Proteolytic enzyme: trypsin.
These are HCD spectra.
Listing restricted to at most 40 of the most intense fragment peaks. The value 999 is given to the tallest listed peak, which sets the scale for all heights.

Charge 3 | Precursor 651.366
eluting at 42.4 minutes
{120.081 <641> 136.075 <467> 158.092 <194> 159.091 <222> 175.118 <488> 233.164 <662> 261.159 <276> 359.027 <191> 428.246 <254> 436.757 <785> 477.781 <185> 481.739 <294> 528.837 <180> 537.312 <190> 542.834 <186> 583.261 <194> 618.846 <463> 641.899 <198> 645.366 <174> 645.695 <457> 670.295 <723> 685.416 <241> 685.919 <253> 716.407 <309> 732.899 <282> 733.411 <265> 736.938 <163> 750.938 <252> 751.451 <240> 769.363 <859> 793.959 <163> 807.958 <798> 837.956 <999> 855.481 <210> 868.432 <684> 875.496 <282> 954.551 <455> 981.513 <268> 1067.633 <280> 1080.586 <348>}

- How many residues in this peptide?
  Length: 16 residues.

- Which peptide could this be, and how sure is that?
  #1 FLARVERVIVVSMNYR - secure, 99%

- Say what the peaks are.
  175.118,y1 +R
583.261,y4 +MNY
670.295,y5 +S
769.363,y6 +V
868.432,y7 +V
981.513,y8 +I
1080.586,y9 +V
618.846,y10++ +R
732.899,y12++ +VE
261.159,b2 +FL
716.407,b6
436.757,b7++ +R
542.834,b9++ +VI
641.899,b11++ +VV
685.416,b12++ +S
750.938,b13++ +M
807.958,b14++ +N
158.092,y1-NH3
837.956,y14-NH3++
855.481,b7-NH3
428.246,b7-NH3++
954.551,b8-NH3
477.781,b8-NH3++
1067.633,b9-NH3
233.164,a2
645.366,prec-H2O+++
645.695,prec-NH3+++
120.081,imm. F
136.075,imm. Y
685.919,b12++ isotope

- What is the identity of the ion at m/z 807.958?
  At m/z 807.958: b14++, corresponding to the first 14 residues (FLARVERVIVVSMN), charge 2+.

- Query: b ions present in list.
  b2, b6, b7, b9, b11, b12, b13 and b14.